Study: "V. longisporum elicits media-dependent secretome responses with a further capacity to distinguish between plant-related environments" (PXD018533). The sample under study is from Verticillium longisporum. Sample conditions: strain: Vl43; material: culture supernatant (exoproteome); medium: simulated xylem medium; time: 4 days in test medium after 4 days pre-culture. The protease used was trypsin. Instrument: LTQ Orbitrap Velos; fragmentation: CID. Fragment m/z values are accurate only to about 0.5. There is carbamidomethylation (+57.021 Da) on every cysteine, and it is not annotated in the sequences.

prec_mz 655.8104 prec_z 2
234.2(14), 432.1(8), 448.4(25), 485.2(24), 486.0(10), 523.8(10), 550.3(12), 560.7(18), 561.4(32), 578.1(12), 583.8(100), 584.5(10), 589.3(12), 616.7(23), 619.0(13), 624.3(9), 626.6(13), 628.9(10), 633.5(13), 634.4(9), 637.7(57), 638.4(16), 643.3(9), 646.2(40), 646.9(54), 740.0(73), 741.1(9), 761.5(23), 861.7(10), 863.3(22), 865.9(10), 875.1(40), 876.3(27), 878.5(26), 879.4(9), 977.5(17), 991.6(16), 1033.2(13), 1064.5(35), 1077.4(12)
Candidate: MDSTDSIIDVSK
P(correct): 99%
Competing matches: none close
Mods: none | Elemental formula: C53H91N13O23S | Calculated mass: 1309.6071 Da | Precursor error: -0.7 ppm | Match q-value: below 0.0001 | Residues the ladder does not order: M1-D2, T4-D5, S6-I7, D9-V10, S11-K12
Peak annotations: 234.2 is y2+; 448.4 is y4+; 550.3 is b5+; 561.4 is y5+; 646.9 is prec-H2O++; 761.5 is y7+; 863.3 is b8+; 977.5 is y9+; 1064.5 is y10+; 1077.4 is b10+